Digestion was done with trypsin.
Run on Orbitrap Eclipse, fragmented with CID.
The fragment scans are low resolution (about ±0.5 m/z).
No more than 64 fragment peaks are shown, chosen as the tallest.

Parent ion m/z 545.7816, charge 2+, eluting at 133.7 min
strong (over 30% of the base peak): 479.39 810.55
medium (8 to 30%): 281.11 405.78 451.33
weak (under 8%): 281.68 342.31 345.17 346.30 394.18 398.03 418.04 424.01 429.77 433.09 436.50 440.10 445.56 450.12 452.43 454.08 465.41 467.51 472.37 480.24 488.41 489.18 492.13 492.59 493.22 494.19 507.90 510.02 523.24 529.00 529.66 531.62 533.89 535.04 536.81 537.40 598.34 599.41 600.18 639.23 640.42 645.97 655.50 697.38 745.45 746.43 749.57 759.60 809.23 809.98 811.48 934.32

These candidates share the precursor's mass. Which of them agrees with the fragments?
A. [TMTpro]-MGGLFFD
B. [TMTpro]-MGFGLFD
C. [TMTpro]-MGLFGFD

Option B, [TMTpro]-MGFGLFD. Ion matches (b and y): 6 for A, 10 for B and 6 for C.

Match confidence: high, 98%
Fragment matches: 281.11 y2+, 451.33 y4+, 598.34 y5+, 640.42 b3+, 697.38 b4+, 810.55 b5+, 536.81 precursor-H2O++, 452.43 y4+ M+1, 811.48 b5+ M+1